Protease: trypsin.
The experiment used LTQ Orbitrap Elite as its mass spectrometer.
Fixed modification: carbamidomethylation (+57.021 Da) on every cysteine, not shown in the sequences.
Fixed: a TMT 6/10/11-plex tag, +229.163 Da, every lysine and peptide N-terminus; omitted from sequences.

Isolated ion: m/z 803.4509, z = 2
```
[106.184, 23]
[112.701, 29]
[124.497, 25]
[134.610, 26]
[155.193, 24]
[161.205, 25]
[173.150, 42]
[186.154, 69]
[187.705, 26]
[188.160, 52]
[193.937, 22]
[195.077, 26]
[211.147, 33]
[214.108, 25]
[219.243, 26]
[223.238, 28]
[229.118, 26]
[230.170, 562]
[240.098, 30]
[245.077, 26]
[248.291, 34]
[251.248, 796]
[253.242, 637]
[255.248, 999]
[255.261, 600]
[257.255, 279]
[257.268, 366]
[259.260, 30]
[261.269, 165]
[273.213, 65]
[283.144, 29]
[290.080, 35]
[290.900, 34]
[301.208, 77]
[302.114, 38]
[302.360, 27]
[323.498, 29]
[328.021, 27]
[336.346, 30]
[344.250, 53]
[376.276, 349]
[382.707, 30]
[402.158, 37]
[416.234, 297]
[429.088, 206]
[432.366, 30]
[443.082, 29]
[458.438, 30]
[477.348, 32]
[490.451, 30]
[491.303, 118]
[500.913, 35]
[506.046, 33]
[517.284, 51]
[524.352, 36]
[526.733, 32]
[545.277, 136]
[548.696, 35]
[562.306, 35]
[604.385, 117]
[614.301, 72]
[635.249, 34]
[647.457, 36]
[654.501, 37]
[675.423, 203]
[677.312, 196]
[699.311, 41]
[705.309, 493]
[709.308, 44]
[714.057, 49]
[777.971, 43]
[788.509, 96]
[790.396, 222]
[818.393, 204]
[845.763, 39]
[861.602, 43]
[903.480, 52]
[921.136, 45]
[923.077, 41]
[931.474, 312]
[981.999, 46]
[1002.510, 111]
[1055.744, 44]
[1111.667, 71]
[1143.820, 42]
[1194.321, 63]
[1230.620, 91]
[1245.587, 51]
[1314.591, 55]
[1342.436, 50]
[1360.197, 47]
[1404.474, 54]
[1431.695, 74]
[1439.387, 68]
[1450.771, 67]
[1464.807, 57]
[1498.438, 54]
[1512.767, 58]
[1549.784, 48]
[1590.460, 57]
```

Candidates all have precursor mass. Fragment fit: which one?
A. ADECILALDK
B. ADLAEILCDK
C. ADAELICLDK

The answer is A, ADECILALDK. b and y ions that find a matching peak: 13 for A, 5 for B and 7 for C.

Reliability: 0.99
What each peak is:
376.276,y1
491.303,y2
604.385,y3
675.423,y4
788.509,y5
301.208,b1
416.234,b2
545.277,b3
705.309,b4
818.393,b5
931.474,b6
1002.510,b7
1230.620,b9
273.213,a1
517.284,a3
677.312,a4
790.396,a5
903.480,a6
230.170,whole tag